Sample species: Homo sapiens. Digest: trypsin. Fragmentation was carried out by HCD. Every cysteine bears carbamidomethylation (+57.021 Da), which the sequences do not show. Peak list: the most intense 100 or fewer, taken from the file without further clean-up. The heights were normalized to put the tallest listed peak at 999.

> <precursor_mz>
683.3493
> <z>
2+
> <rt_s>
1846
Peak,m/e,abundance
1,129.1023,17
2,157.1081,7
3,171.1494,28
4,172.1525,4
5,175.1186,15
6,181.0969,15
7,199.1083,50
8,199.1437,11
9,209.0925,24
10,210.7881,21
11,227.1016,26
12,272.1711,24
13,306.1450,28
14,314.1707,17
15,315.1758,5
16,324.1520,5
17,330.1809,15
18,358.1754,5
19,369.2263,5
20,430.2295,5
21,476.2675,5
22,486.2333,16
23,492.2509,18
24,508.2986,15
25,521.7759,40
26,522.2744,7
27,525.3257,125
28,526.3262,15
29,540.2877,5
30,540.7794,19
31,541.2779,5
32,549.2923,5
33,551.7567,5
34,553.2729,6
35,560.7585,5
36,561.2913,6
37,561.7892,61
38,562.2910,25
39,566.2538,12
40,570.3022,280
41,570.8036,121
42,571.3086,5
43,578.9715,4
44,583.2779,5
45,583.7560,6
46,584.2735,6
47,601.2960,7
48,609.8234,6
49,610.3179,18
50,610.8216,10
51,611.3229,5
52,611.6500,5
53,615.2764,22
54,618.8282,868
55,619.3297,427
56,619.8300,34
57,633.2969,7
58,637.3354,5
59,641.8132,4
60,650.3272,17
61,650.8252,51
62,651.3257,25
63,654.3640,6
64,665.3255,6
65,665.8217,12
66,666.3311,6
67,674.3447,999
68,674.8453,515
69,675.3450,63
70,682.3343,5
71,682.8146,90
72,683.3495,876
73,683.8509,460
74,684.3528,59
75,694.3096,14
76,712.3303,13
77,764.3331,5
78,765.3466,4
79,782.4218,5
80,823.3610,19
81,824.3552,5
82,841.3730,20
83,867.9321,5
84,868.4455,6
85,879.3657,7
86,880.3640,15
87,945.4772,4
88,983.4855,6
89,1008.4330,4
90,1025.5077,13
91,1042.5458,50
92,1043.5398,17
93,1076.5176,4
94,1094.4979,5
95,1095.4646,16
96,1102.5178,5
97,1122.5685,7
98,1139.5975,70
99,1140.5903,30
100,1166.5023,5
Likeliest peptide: EPPPYQEPRPR (99%)
Elemental formula: C61H92N18O18
Precursor error: +0.3 ppm
Matched intensity: 90%
Observed mass: 1364.684 Da
Peak annotations:
y1-H2O	157.1081
y1	175.1186
a2	199.1083
b2-H2O	209.0925
b2	227.1016
y2	272.1711
b3-H2O	306.1450
b3	324.1520
int(PPY)	358.1754
int(PPYQ)	486.2333
y4-NH3	508.2986
y8²⁺	521.7759
y8²⁺ iso1	522.2744
y4	525.3257
y4 iso1	526.3262
y9-H2O²⁺	561.2913
y9-NH3²⁺	561.7892
y9-NH3²⁺ iso1	562.2910
y9²⁺	570.3022
y9²⁺ iso1	570.8036
y9²⁺ iso2	571.3086
b5	584.2735
y10-H2O²⁺	609.8234
y10-NH3²⁺	610.3179
y10-NH3²⁺ iso1	610.8216
y10-NH3²⁺ iso2	611.3229
int(PPYQE)	615.2764
y10²⁺	618.8282
y10²⁺ iso1	619.3297
y10²⁺ iso2	619.8300
y5-NH3	637.3354
y5	654.3640
parent-H2O²⁺	674.3447
parent-H2O²⁺ iso1	674.8453
parent-H2O²⁺ iso2	675.3450
parent²⁺	683.3495
parent²⁺ iso1	683.8509
parent²⁺ iso2	684.3528
b6	712.3303
y6	782.4218
b7-H2O	823.3610
b7	841.3730
y8-NH3	1025.5077
y8	1042.5458
y8 iso1	1043.5398
b9-H2O	1076.5176
y9-NH3	1122.5685
y9	1139.5975